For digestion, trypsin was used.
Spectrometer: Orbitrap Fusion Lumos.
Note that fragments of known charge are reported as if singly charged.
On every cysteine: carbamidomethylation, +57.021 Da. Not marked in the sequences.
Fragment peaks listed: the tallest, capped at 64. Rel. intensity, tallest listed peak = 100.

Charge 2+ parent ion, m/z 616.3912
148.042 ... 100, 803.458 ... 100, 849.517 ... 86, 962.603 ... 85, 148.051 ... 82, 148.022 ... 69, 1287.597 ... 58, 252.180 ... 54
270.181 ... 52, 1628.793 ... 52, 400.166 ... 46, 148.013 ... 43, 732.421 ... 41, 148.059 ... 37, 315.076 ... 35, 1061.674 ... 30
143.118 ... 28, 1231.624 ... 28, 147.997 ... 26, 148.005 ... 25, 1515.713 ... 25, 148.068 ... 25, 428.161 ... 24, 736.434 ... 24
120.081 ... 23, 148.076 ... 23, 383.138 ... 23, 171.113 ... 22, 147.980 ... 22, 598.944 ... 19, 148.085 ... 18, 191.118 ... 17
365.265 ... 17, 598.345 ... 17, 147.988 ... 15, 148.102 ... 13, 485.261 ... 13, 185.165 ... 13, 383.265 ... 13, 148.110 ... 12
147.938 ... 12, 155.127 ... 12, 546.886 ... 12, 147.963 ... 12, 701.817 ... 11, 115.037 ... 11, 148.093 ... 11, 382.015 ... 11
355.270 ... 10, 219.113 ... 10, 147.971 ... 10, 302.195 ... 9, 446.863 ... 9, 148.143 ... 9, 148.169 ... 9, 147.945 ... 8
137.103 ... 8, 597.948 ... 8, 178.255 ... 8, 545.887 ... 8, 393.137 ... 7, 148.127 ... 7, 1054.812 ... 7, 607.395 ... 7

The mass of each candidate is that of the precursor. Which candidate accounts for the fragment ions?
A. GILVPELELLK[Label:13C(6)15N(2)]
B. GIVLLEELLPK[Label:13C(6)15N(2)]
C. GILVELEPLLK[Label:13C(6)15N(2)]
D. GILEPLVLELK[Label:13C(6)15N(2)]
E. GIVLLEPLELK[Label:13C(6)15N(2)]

B
Matched b and y ions: 5 for A, 11 for B, 6 for C, 3 for D and 9 for E.

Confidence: 99%
Labelled peaks: 849.52 y7; 962.60 y8; 252.18 y2; 270.18 b3; 1061.67 y9; 143.12 a2; 736.43 y6; 171.11 b2; 365.27 y3; 485.26 int LLEE; 383.27 b4; 155.13 y1; 355.27 a4; 607.40 y5